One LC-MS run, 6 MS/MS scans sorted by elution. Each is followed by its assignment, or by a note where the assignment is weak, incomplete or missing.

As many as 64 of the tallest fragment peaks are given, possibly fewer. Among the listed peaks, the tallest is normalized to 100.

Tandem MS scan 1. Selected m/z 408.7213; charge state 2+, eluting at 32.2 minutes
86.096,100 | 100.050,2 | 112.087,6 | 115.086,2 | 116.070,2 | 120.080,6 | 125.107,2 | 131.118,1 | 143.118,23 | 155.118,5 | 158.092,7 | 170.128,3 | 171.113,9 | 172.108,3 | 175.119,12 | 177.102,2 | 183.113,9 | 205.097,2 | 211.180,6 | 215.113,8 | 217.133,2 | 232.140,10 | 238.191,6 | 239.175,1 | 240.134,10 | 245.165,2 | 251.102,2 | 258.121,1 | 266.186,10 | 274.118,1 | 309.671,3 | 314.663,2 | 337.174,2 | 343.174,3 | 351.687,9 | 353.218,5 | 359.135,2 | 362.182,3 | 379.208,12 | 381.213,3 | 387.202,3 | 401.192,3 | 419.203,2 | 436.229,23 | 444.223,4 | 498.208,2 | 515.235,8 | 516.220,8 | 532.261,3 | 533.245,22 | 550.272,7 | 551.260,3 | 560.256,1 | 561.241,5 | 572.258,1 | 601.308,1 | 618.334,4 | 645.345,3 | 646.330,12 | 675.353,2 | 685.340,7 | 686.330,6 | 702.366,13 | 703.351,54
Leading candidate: IGIN(-17.03)GFGR
Estimated confidence: more likely than not, 75%
Assignments: 86.096 [imm. L/I]; 112.087 [imm. R-NH3]; 120.080 [imm. F]; 143.118 [a(2)]; 158.092 [y(1)-NH3]; 171.113 [b(2)]; 175.119 [y(1)]; 177.102 [int. GF-CO]; 205.097 [int. GF]; 215.113 [y(2)-NH3]; 232.140 [y(2)]; 266.186 [b(3)-H2O]; 353.218 [a(4)]; 359.135 [int. N(-17.03)GFG]; 362.182 [y(3)-NH3]; 379.208 [y(3)]; 381.213 [b(4)]; 419.203 [y(4)-NH3]; 436.229 [y(4)]; 516.220 [y(5)-NH3]; 533.245 [y(5)]; 646.330 [y(6)]; 686.330 [y(7)-NH3]; 703.351 [y(7)]

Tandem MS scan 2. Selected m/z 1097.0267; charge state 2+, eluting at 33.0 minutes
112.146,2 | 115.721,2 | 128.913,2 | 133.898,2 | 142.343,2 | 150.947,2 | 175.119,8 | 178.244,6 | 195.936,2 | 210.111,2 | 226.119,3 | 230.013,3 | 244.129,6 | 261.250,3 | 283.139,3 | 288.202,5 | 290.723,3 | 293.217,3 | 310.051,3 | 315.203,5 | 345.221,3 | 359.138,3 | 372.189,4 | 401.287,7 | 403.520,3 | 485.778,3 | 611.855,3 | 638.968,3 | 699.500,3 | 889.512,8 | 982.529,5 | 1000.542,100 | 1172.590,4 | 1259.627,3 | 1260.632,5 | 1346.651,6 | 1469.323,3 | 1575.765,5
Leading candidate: VSGVQM(+15.99)TQSSGDPGS(+27.99)SSGVLIR
Estimated confidence: less likely, 10%
Competing matches: VSGVQM(+15.99)TQSSGDPGSS(+27.99)SGVLIR - less likely, 10%; VSGVQM(+15.99)TQSSGDPGSSS(+27.99)GVLIR - less likely, 10%
Localization is not certain.
Assignments (best match): 175.119 [y(1)]; 226.119 [b(3)-H2O]; 244.129 [b(3)]; 288.202 [y(2)]; 372.189 [int. SGVQ]; 401.287 [y(3)]; 982.529 [y(10)-H2O]; 1000.542 [y(10)]; 1172.590 [y(12)]; 1259.627 [y(13)]; 1260.632 [y(13) iso1]; 1346.651 [y(14)]; 1575.765 [y(16)]

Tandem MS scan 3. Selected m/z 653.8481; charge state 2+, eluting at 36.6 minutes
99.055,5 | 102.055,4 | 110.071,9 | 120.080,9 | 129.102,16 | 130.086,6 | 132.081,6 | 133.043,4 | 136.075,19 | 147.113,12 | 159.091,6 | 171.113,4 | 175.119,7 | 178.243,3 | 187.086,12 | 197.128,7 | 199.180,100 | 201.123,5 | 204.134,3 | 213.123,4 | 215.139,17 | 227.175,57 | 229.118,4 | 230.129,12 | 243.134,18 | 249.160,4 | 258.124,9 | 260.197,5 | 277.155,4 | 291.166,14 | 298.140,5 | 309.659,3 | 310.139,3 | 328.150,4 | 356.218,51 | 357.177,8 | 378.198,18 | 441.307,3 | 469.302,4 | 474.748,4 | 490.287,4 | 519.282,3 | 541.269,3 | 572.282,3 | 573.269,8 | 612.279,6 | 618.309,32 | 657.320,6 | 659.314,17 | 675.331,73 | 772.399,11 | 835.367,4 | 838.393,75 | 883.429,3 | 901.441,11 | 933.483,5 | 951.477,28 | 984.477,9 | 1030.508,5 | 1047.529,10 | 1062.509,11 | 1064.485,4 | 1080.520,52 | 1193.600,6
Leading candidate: IIEIYGPE(+14.02)SSGK
Estimated confidence: highly likely, 90%
Monoisotopic mass: 1305.6816 Da
Assignments: 102.055 [imm. E]; 129.102 [y(1)-H2O]; 130.086 [y(1)-NH3]; 136.075 [imm. Y]; 147.113 [y(1)]; 199.180 [a(2)]; 204.134 [y(2)]; 215.139 [int. IE-CO]; 227.175 [b(2)]; 243.134 [int. IE]; 249.160 [int. IY-CO]; 277.155 [int. IY]; 291.166 [y(3)]; 298.140 [int. GPE(+14.02)]; 309.659 [y(6)++]; 310.139 [int. PE(+14.02)S-H2O]; 328.150 [int. PE(+14.02)S]; 356.218 [b(3)]; 378.198 [y(4)]; 441.307 [a(4)]; 469.302 [b(4)]; 519.282 [int. IEIY]; 618.309 [y(6)]; 657.320 [y(7)-H2O]; 675.331 [y(7)]; 838.393 [y(8)]; 951.477 [y(9)]; 1062.509 [y(10)-H2O]; 1080.520 [y(10)]; 1193.600 [y(11)]

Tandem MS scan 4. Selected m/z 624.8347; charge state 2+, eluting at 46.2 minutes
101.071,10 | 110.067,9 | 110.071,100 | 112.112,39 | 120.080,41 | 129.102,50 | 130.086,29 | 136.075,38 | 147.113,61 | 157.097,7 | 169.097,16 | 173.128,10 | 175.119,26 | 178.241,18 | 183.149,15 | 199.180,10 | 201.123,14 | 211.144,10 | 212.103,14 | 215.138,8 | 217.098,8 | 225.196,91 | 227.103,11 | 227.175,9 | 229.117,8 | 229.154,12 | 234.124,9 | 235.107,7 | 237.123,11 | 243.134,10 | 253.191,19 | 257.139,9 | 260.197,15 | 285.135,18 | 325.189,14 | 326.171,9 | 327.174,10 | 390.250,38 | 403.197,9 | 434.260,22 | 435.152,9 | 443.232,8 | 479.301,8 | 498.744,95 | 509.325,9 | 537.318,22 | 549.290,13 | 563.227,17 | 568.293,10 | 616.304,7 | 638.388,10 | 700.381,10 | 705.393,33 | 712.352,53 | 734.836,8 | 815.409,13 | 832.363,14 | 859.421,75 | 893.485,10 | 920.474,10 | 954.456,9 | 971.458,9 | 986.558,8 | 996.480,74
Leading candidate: (+26.02)-LLHFYDSSIK
Estimated confidence: more likely than not, 80%
Assignments: 110.071 [imm. H]; 112.112 [a(1)]; 120.080 [imm. F]; 129.102 [y(1)-H2O]; 130.086 [y(1)-NH3]; 136.075 [imm. Y]; 147.113 [y(1)]; 173.128 [int. SI-CO]; 201.123 [int. SI]; 225.196 [a(2)]; 253.191 [b(2)]; 257.139 [int. HF-CO]; 260.197 [y(2)]; 285.135 [int. HF]; 390.250 [b(3)]; 434.260 [y(4)]; 498.744 [y(8)++]; 509.325 [a(4)]; 537.318 [b(4)]; 549.290 [y(5)]; 563.227 [int. HFYD]; 700.381 [b(5)]; 712.352 [y(6)]; 815.409 [b(6)]; 859.421 [y(7)]; 971.458 [b(8)-H2O]; 996.480 [y(8)]

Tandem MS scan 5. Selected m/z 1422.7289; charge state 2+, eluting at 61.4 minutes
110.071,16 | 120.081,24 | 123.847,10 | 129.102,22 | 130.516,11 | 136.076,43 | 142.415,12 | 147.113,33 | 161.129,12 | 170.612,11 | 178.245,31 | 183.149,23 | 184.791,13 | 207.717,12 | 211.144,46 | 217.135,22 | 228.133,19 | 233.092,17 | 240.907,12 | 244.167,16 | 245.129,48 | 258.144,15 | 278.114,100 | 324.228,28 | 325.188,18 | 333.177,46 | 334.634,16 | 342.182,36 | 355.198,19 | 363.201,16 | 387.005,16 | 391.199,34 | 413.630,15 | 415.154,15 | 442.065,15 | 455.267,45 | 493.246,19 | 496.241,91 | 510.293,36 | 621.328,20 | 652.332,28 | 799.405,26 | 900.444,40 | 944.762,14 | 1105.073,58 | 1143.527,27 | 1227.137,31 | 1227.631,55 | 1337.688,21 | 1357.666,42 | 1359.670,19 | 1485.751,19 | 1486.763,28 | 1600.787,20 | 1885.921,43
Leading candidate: YNLPFPLIADVDKTLNETFGVYGEK picked at isotope +1
Estimated confidence: almost certain, 99%
Monoisotopic mass: 2842.4429 Da
Assignments: 120.081 [imm. F]; 129.102 [y(1)-H2O]; 136.076 [imm. Y]; 147.113 [y(1)]; 183.149 [int. LP-CO]; 211.144 [int. LP]; 217.135 [int. PF-CO]; 228.133 [int. NL]; 245.129 [int. PF]; 258.144 [y(2)-H2O]; 278.114 [b(2)]; 324.228 [int. PLI]; 325.188 [int. NLP]; 333.177 [y(3)]; 342.182 [int. PFP]; 363.201 [a(3)]; 391.199 [b(3)]; 455.267 [int. LPFP]; 496.241 [y(4)]; 510.293 [int. PLIAD]; 652.332 [y(6)]; 799.405 [y(7)]; 900.444 [y(8)]; 1105.073 [y(20)++]; 1143.527 [y(10)]; 1227.137 [y(22)++]; 1227.631 [y(22)++ iso1]; 1357.666 [y(12)]; 1485.751 [y(13)]; 1486.763 [y(13) iso1]; 1600.787 [y(14)]; 1885.921 [y(17)]

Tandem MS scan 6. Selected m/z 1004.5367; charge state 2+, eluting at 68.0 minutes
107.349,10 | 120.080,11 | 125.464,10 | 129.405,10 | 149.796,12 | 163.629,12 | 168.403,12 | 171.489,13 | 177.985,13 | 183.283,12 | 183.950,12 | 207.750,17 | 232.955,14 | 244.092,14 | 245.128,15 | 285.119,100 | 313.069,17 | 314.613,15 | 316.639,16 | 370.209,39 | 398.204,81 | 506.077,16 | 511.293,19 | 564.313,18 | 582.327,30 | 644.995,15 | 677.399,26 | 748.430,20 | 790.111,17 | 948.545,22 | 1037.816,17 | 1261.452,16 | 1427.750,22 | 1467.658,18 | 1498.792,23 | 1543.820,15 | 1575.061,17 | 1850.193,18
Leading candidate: (+26.02)-SGNLLATDYVLSALGFNVK
Estimated confidence: about even, 40%
Assignments: 120.080 [imm. F]; 285.119 [b(3)]; 370.209 [a(4)]; 398.204 [b(4)]; 511.293 [b(5)]; 564.313 [y(5)]; 582.327 [b(6)]; 677.399 [y(6)]; 748.430 [y(7)]; 948.545 [y(9)]; 1427.750 [b(14)-NH3]

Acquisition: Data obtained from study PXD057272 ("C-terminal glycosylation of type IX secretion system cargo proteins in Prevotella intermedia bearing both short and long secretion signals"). The sample was taken from Prevotella intermedia ATCC 25611 = DSM 20706. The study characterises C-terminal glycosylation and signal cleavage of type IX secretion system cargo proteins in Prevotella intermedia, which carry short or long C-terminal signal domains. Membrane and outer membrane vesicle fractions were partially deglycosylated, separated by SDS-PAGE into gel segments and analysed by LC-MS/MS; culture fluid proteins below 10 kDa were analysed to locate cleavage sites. Conditions of this sample: strain: ATCC 25611; medium: brain-heart infusion and tryptic soy broth with hemin, vitamin K and cysteine; time: 24 h growth. Proteolytic enzyme: trypsin. Instrument: Orbitrap Fusion Lumos.